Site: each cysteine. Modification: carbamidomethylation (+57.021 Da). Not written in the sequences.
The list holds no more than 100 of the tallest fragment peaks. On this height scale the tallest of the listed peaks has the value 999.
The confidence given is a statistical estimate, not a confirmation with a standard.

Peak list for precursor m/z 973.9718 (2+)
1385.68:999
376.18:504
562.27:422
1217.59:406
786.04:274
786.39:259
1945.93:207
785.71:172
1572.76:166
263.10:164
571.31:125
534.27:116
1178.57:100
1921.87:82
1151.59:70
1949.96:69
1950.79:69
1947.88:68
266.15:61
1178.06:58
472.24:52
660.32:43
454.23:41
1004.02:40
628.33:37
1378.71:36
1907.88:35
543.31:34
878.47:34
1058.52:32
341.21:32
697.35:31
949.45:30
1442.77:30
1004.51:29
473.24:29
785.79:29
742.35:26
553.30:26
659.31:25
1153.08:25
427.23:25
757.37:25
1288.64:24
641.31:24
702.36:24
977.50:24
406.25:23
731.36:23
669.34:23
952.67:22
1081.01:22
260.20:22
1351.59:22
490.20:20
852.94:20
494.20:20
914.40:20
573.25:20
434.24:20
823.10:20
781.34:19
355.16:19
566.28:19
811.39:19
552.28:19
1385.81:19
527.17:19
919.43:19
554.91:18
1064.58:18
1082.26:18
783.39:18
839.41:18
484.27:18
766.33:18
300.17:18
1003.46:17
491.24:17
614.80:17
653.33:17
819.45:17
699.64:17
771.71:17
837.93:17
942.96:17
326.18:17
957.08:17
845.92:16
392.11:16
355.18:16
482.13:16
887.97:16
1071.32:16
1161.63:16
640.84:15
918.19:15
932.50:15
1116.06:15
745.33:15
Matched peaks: 260.20 is y2 | 263.10 is b2 | 266.15 is int PAP | 355.18 is int WPA | 376.18 is b3 | 534.27 is a4 | 562.27 is b4 | 641.31 is b5-H2O | 659.31 is b5 | 786.39 is y13(2+) | 1217.59 is y10 | 1288.64 is y11 | 1385.68 is y12
Candidate: DFLWPAPNEEQVTCLK - good, 90%
Calculated mass: 1945.9244 Da
Error: +2.4 ppm
Share of listed intensity explained: 49%
Bond coverage: 6 of 15
Protein: Bifunctional 3'-5' exonuclease/ATP-dependent helicase WRN (WRN, Q14191)
Precursor neutral mass: 1945.929 Da

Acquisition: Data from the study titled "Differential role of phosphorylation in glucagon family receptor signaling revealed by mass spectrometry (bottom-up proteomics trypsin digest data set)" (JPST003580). Species of origin: Homo sapiens. Recorded for this sample: strain: FreeStyle 293-F; material: cells; treatment: biotinylated GCGR agonist; dose: 1 µM; time: 10 min. Digestion enzyme: trypsin.